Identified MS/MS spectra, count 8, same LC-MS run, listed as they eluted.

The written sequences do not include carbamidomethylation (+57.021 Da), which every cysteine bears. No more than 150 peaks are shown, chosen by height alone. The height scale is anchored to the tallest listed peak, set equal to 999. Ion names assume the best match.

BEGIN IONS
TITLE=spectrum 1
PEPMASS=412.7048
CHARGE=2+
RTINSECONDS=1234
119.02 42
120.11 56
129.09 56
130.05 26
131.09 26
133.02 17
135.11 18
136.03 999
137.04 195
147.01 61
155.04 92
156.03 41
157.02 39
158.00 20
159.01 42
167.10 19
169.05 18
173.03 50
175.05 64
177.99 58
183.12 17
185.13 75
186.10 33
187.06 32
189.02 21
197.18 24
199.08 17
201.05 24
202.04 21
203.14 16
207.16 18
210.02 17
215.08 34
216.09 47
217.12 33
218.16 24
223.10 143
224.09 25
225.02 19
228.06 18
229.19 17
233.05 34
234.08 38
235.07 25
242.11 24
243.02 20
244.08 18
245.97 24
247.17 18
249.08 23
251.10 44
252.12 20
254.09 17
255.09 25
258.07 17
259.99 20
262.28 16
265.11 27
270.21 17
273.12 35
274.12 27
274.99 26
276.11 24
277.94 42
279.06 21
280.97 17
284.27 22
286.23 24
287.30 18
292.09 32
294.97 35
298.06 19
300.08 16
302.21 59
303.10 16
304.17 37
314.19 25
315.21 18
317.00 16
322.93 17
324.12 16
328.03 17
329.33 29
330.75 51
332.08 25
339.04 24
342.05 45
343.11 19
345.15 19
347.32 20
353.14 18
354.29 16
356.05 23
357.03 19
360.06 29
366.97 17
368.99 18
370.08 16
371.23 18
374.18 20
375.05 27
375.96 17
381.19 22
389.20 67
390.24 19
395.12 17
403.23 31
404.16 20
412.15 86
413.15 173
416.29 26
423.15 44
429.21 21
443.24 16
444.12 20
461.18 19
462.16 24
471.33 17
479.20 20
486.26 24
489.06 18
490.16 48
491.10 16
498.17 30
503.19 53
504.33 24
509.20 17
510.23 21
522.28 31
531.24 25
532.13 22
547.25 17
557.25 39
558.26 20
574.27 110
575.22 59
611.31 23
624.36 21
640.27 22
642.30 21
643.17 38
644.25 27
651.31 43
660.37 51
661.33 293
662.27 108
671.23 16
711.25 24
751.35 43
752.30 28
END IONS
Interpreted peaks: imm. F 120.11 | y(1)+ 155.04 | a(2)+ 223.10 | b(2)-H2O+ 233.05 | b(2)+ 251.10 | y(2)+ 302.21 | b(3)-H2O+ 304.17 | y(3)+ 389.20 | y(3)+ 13C 390.24 | y(4)-NH3+ 486.26 | y(5)+ 574.27 | y(6)+ 661.33 | y(6)+ 13C 662.27
Peptide: YSANSFK[Label:13C(6)15N(2)], 99%
Elemental formula: C31[13C]6H53N7[15N]2O12 | Explained intensity: 18% | Bond coverage: 5 of 6

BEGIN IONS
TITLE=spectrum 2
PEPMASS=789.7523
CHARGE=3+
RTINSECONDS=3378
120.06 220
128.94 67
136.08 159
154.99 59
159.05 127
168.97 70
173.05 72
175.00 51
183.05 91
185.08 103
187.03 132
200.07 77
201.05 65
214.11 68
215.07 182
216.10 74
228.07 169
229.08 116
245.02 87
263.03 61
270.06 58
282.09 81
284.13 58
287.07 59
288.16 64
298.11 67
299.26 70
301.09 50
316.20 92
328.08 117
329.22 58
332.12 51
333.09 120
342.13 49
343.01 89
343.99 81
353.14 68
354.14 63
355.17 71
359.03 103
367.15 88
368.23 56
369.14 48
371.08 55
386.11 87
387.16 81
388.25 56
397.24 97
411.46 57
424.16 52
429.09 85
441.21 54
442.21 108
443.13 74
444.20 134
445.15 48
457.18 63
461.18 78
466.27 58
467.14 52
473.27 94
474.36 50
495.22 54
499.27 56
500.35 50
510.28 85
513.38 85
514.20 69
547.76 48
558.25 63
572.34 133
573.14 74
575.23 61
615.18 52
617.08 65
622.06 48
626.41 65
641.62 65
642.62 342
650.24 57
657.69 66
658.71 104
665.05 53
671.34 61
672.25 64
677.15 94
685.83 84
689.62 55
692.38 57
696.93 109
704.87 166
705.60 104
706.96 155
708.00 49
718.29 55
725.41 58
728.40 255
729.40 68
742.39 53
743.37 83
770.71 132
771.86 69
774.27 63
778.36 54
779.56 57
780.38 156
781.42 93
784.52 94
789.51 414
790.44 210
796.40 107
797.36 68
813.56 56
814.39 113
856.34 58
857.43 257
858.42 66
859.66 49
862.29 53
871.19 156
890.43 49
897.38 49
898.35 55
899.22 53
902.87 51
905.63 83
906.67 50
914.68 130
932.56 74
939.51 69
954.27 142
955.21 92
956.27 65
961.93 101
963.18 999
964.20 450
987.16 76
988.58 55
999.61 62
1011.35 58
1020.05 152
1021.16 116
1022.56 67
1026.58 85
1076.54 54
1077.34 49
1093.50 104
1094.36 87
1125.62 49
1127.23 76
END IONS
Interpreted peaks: a(2)+ 187.03 | b(2)+ 215.07 | b(3)+ 328.08 | b(4)+ 442.21 | y(4)+ 513.38 | y(18)+++ 642.62 | y(13)++ 704.87 | y(6)+ 725.41 | y(14)++ 770.71 | y(7)+ 796.40 | y(7)+ 13C 797.36 | y(15)++ 814.39 | y(16)++ or b(17)++ 871.19 | y(17)++ 914.68 | y(18)++ 963.18 | y(19)++ 1020.05 | y(9)+ 1026.58
Peptide: VDLNPSNSMGPIDTEAVIRPLK at M+1, 99%
Elemental formula: C102H172N28O34S | Explained intensity: 22% | Bond coverage: 11 of 21

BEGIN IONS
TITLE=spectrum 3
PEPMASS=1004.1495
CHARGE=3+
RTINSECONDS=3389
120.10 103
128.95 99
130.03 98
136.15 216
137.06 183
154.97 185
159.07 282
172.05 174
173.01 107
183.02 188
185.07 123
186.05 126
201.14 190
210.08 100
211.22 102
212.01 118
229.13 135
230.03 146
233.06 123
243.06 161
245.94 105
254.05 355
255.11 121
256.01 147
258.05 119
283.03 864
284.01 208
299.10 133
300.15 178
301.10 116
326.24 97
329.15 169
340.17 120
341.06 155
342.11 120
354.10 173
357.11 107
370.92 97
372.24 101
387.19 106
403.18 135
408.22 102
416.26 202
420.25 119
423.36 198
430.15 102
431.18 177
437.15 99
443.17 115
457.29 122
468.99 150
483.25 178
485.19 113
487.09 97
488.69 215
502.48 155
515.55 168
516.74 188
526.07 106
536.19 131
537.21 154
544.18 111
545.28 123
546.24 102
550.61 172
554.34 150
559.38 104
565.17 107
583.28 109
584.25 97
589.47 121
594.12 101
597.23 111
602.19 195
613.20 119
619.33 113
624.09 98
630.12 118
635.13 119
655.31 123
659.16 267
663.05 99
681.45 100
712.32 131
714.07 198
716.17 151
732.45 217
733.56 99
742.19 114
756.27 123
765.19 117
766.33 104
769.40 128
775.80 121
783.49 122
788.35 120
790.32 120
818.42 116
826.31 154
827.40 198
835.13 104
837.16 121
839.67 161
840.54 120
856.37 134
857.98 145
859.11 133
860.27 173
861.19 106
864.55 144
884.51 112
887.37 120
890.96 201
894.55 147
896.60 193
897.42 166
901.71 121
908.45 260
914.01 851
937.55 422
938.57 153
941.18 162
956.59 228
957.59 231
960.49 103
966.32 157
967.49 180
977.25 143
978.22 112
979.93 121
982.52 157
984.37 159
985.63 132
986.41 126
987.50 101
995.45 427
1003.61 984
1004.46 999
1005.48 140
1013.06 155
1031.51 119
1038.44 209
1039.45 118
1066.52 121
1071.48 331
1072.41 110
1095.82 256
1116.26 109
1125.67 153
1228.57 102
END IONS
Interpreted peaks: imm. Y 136.15 | y(1)+ 154.97 | b(2)+ 201.14 | b(3)-H2O+ 254.05 | y(3)+ 420.25 | b(6)+ 554.34 | y(4)+ 583.28 | y(5)+ 712.32 | y(6)+ 827.40 | b(17)++ or y(23)+++ 914.01 | y(24)+++ 937.55 | y(15)++ 957.59 | b(10)+ 984.37 | y(8)+ 1071.48 | y(8)+ 13C 1072.41
Peptide: LSAPGQPGLYIDQDELEIDEDEYK[Label:13C(6)15N(2)]EK[Label:13C(6)15N(2)], 99%
Elemental formula: C119[13C]12H200N26[15N]4O50 | Explained intensity: 15% | Bond coverage: 10 of 25

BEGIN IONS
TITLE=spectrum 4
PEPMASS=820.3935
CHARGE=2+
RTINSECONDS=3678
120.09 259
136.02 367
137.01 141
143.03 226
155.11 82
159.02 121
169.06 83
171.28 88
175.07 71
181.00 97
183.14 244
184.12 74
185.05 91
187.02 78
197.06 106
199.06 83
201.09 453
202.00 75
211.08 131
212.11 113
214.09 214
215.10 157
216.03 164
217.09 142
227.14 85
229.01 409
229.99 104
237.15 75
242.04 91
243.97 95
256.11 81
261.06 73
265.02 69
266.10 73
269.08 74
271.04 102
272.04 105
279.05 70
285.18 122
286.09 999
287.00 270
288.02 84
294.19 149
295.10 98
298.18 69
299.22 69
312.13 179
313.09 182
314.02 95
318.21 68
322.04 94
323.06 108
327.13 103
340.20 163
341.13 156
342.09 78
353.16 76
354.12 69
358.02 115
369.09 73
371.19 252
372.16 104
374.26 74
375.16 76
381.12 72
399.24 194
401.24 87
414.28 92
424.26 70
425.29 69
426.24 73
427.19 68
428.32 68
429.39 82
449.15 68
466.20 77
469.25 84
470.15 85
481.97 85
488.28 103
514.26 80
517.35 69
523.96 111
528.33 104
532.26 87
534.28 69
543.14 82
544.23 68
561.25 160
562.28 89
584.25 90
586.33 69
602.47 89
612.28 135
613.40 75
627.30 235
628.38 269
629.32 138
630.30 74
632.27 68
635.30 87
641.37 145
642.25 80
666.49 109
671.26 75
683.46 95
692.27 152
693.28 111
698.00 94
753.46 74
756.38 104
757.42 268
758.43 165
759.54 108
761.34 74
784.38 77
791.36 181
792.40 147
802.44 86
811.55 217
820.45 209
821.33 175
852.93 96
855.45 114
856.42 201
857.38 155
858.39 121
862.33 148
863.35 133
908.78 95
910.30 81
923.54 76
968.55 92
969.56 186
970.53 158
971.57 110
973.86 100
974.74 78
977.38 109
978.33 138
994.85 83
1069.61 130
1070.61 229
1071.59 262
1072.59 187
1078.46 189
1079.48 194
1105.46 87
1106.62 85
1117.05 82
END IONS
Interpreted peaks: imm. Y 136.02 | y(1)+ 155.11 | a(2)+ 201.09 | b(2)-H2O+ 211.08 | b(2)+ 229.01 | b(3)+ 286.09 | y(2)+ 318.21 | a(4)+ 371.19 | b(4)-H2O+ 381.12 | b(4)+ 399.24 | a(5)+ 534.28 | y(4)+ 561.25 | b(5)+ 562.28 | a(6)+ 635.30 | y(5)+ 692.27 | y(6)+ 791.36 | precursor-H2O++ 811.55 | y(7)+ 862.33 | y(8)+ 977.38 | y(9)+ 1078.46 | b(10)+ 1079.48
Peptide: DLGIYTDAVMNEYK[Label:13C(6)15N(2)], 99%
Elemental formula: C66[13C]6H110N14[15N]2O25S | Explained intensity: 24% | Bond coverage: 11 of 13

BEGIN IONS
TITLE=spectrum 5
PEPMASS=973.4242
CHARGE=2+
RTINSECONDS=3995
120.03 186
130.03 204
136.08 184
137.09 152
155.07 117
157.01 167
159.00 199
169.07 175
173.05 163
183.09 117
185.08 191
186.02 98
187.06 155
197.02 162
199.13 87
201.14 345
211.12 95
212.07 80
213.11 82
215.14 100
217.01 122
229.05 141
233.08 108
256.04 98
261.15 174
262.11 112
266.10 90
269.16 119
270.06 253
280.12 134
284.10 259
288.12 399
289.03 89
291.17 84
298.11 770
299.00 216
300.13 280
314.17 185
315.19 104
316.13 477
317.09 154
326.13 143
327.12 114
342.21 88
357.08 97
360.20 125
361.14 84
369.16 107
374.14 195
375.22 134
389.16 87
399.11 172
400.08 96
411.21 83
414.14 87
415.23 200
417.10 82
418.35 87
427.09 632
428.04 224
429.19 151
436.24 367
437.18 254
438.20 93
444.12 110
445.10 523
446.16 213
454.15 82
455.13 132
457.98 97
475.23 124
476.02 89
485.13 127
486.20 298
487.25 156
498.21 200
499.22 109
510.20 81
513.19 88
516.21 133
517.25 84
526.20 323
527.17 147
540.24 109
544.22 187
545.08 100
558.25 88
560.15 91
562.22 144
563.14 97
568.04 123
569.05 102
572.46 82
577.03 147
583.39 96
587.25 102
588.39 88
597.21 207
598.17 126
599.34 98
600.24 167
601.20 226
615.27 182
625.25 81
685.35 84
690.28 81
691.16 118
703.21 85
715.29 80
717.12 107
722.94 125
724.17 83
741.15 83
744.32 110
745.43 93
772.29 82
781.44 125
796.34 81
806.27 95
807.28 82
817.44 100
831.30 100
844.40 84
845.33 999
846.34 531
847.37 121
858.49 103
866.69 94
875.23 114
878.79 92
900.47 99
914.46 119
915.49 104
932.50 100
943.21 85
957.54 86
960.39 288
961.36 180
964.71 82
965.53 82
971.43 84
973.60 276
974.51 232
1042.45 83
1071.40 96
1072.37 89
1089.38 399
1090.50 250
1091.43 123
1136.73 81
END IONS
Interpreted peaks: imm. F 120.03 | y(1)+ 155.07 | imm. W 159.00 | y(2)-H2O+ 266.10 | y(2)+ 284.10 | a(2)+ 288.12 | b(2)-H2O+ 298.11 | b(2)+ 316.13 | y(3)+ 399.11 | a(3)+ 417.10 | b(3)-H2O+ 427.09 | b(3)-H2O+ 13C 428.04 | b(3)+ 445.10 | b(3)+ 13C 446.16 | y(4)+ 486.20 | a(4)+ 516.21 | b(4)-H2O+ 526.20 | b(4)-H2O+ 13C 527.17 | b(4)+ 544.22 | a(5)+ 587.25 | b(5)-H2O+ 597.21 | y(5)+ 601.20 | b(5)+ 615.27 | b(6)+ 744.32 | y(7)+ 845.33 | y(7)+ 13C 846.34 | y(8)+ 960.39 | y(8)+ 13C 961.36 | y(9)+ 1089.38 | y(9)+ 13C 1090.50
Peptide: EWEVAEIEDPFDSDEK[Label:13C(6)15N(2)], 99%
Elemental formula: C79[13C]6H120N16[15N]2O34 | Explained intensity: 38% | Bond coverage: 13 of 15

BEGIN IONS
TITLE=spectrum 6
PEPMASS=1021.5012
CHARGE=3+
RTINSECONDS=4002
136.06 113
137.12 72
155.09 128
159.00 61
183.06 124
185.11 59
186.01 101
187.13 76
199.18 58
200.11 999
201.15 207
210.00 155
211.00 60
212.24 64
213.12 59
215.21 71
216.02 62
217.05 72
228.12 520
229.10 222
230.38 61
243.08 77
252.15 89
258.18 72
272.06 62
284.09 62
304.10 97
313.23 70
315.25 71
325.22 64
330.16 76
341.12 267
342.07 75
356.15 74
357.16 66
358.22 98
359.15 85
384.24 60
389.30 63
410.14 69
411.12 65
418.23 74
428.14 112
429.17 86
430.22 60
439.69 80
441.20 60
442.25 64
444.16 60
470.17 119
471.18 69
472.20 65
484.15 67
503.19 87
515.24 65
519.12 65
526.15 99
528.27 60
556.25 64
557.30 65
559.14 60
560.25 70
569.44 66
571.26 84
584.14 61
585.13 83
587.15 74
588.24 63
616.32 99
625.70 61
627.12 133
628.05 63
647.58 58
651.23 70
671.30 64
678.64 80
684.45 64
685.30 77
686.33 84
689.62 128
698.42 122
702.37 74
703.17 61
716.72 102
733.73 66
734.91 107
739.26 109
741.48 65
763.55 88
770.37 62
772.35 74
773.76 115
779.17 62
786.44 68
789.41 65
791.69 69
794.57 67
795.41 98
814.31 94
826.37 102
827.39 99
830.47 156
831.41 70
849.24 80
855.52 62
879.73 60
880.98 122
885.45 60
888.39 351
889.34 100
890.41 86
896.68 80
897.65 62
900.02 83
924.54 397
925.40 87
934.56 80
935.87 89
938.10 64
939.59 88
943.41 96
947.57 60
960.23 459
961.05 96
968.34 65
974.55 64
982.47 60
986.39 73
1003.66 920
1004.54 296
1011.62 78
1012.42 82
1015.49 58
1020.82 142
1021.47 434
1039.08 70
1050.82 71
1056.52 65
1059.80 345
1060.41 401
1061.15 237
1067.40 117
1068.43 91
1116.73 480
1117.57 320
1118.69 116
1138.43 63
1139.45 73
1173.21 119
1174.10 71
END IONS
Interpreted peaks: imm. W 159.00 | a(2)+ 200.11 | b(2)+ 228.12 | y(2)+ 304.10 | a(3)+ 313.23 | b(3)+ 341.12 | b(4)+ 470.17 | b(5)+ 557.30 | y(6)+ 702.37 | y(13)++ 773.76 | b(7)+ or y(14)++ 830.47 | y(15)++ 880.98 | y(7)+ 888.39 | y(7)+ 13C 889.34 | y(16)++ 924.54 | b(8)+ 943.41 | y(17)++ 960.23 | y(18)++ or y(8)+ 1003.66 | b(9)+ 1056.52 | y(19)++ 1060.41 | y(20)++ 1116.73 | y(21)++ 1173.21
Peptide: NILESCLLLSASTLGNTRDDWPTAEER at M+1, 99%
Elemental formula: C129H209N37O47S | Explained intensity: 35% | Bond coverage: 15 of 26

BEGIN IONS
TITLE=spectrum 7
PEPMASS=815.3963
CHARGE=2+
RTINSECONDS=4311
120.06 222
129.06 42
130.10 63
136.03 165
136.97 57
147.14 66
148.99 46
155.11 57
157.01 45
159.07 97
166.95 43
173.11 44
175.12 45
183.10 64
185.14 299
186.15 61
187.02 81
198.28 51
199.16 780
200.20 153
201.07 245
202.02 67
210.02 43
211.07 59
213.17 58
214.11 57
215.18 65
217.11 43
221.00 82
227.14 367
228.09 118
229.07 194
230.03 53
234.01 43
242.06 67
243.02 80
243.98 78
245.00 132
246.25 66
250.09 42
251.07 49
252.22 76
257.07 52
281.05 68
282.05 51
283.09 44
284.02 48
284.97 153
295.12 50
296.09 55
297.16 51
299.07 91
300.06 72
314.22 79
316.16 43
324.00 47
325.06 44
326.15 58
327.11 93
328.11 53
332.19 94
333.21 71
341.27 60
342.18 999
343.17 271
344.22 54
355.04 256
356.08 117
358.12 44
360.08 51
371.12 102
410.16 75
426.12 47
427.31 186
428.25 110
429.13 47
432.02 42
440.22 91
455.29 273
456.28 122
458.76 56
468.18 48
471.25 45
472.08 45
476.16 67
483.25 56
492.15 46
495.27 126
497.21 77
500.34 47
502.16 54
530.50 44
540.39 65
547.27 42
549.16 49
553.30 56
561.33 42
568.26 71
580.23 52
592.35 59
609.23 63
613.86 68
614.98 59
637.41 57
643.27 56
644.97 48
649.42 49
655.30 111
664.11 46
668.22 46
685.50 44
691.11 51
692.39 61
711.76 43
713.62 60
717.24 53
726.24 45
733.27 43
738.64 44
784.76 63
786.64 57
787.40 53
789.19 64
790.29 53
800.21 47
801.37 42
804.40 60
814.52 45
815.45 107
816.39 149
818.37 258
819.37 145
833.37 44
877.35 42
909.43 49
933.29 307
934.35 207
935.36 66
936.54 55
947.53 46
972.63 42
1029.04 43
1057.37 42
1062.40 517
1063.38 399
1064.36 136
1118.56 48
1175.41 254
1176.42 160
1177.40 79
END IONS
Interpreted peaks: imm. F 120.06 | imm. Y 136.03 | y(1)+ 185.14 | a(2)+ 199.16 | b(2)+ 227.14 | y(2)+ 332.19 | b(3)+ 342.18 | a(4)+ 427.31 | b(4)+ 455.29 | y(3)+ 495.27 | a(5)+ 540.39 | b(5)+ 568.26 | y(4)+ 655.30 | y(5)+ 818.37 | y(5)+ 13C 819.37 | y(6)+ 933.29 | y(6)+ 13C 934.35 | y(7)+ 1062.40 | y(7)+ 13C 1063.38 | y(8)+ 1175.41 | y(8)+ 13C 1176.42
Peptide: LLDILEDYCYFR[Label:13C(6)15N(4)], 99%
Elemental formula: C69[13C]6H110N12[15N]4O22S | Explained intensity: 41% | Bond coverage: 10 of 11

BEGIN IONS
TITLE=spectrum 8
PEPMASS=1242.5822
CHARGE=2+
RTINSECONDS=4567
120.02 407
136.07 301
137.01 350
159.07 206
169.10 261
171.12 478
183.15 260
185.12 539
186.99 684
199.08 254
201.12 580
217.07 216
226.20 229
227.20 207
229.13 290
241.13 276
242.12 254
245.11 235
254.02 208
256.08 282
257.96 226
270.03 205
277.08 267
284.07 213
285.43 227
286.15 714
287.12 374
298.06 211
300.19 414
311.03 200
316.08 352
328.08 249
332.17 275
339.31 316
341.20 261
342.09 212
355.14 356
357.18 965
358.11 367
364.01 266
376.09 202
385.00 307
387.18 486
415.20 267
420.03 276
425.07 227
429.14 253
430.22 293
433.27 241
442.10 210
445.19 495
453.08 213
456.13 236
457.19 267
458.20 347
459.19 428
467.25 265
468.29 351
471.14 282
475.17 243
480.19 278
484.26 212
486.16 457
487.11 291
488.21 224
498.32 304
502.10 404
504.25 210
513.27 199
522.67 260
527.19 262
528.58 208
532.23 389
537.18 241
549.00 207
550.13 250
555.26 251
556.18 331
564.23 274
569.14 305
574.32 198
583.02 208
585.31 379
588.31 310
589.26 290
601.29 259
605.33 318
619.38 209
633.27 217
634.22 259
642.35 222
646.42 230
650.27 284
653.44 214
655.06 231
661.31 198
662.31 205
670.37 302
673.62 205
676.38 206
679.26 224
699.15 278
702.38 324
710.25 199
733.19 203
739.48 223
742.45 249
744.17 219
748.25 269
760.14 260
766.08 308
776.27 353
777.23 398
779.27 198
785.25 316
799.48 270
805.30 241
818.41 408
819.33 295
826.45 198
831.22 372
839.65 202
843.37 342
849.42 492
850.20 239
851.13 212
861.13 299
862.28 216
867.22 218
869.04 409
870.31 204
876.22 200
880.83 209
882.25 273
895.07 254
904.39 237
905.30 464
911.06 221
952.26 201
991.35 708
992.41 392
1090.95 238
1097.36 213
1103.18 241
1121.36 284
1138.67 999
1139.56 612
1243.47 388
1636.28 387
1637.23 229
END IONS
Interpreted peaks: imm. F 120.02 | b(2)-H2O+ 169.10 | y(1)+ 185.12 | b(2)+ 186.99 | b(3)+ 286.15 | y(2)+ 332.17 | b(4)+ 357.18 | y(3)+ 445.19 | b(5)-H2O+ 468.29 | b(5)+ 486.16 | y(4)+ 532.23 | b(6)+ 633.27 | b(7)+ 748.25 | y(6)+ 776.27 | y(13)++ 818.41 | b(8)+ 849.42 | y(14)++ 869.04 | y(7)+ 904.39 | y(8)+ 991.35 | y(8)+ 13C 992.41 | y(9)+ 1138.67 | y(9)+ 13C 1139.56
Peptide: GEVAEFDTPWTLFSQEDSIFR[Label:13C(6)15N(4)], 99%
Elemental formula: C107[13C]6H160N22[15N]4O37 | Explained intensity: 24% | Bond coverage: 15 of 20

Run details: The material is from Saccharomyces cerevisiae. The sample: material: chromatin fraction. The peptides result from digestion with trypsin. Fragmentation by HCD; spectra measured on Orbitrap Fusion. Fragments were measured at unit resolution, so match them within 0.5 m/z.